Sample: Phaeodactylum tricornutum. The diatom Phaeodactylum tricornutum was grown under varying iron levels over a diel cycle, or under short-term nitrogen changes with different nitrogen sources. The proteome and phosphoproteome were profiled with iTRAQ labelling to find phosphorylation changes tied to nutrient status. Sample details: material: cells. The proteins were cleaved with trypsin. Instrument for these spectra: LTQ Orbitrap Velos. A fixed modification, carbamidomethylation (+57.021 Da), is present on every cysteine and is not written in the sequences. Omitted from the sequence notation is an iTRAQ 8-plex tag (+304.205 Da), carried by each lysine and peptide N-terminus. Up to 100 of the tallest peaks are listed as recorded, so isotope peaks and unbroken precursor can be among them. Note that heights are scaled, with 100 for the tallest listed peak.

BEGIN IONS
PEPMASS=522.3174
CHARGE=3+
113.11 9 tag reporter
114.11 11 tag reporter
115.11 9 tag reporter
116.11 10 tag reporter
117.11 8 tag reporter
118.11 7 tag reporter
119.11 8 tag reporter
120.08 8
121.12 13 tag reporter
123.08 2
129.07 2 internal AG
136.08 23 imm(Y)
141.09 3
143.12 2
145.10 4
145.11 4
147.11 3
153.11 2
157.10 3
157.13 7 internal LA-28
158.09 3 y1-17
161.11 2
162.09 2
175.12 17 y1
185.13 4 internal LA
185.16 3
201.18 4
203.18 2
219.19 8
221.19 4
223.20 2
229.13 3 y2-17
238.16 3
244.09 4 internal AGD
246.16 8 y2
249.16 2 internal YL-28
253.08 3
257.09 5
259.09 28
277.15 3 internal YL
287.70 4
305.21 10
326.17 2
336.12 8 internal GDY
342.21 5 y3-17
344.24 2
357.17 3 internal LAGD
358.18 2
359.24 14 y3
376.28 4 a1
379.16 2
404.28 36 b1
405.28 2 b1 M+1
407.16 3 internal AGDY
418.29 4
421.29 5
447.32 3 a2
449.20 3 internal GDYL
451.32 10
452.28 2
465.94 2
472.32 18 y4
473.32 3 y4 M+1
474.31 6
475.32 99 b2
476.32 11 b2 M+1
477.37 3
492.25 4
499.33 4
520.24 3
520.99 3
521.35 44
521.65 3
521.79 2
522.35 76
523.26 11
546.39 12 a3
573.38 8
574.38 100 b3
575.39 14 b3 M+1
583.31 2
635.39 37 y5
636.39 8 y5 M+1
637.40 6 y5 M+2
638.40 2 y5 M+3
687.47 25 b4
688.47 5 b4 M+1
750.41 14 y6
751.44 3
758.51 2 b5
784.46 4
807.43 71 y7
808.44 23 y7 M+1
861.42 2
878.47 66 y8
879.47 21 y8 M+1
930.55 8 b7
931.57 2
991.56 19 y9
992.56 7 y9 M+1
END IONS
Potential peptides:
* VAVLAGDYLLAR: very strong, 99%
Mods: only the fixed ones
Molecular formula: C65[13C]7H121N18[15N]O19
Calculated mass: 1563.9291 Da
Precursor mass error: +0.8 ppm
Matched intensity: 71%
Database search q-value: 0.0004
From protein: Uncharacterized protein (PHATRDRAFT_15180, B7G805)
Protein's organism: Phaeodactylum tricornutum
Residues whose order the peaks leave open: none